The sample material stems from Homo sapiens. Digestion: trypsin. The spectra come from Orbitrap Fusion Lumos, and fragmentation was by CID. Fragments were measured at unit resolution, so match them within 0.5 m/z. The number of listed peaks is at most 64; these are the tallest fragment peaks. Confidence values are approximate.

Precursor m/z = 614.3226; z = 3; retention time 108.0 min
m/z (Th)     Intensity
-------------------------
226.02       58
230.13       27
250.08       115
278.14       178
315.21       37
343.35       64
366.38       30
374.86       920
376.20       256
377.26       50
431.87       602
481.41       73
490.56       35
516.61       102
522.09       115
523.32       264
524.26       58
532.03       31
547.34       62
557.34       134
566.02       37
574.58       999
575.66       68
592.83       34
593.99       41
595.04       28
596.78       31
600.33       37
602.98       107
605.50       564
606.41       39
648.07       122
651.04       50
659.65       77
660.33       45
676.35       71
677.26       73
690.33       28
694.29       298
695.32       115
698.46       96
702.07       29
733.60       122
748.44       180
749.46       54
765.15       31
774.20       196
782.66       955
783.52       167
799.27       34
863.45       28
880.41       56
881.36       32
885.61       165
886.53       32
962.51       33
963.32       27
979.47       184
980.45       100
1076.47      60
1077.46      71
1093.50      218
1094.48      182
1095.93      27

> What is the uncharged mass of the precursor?
Take the m/z, subtract 1.00728, multiply what remains by 3, and you get 1839.946 Da.

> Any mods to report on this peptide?
Yes. To report: a TMT 6/10/11-plex tag on K13.

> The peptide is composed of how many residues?
Peptide length = 13 residues.

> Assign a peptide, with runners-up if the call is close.
NYPATFWVNPQFK[TMT6plex] (confidence 99%)

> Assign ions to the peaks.
250.08 a2, 278.14 b2, 374.86 y4++, 376.20 y1, 377.26 y1 13C, 431.87 b7-H2O++ or y5++, 523.32 y2, 524.26 y2 13C, 574.58 y7++, 648.07 y8++, 677.26 b6-NH3, 694.29 b6, 695.32 b6 13C, 698.46 y9++, 733.60 b12++, 748.44 y4, 749.46 y4 13C, 782.66 y11++, 880.41 b7, 881.36 b7 13C, 979.47 b8, 980.45 b8 13C, 1076.47 b9-NH3, 1093.50 b9, 1094.48 b9 13C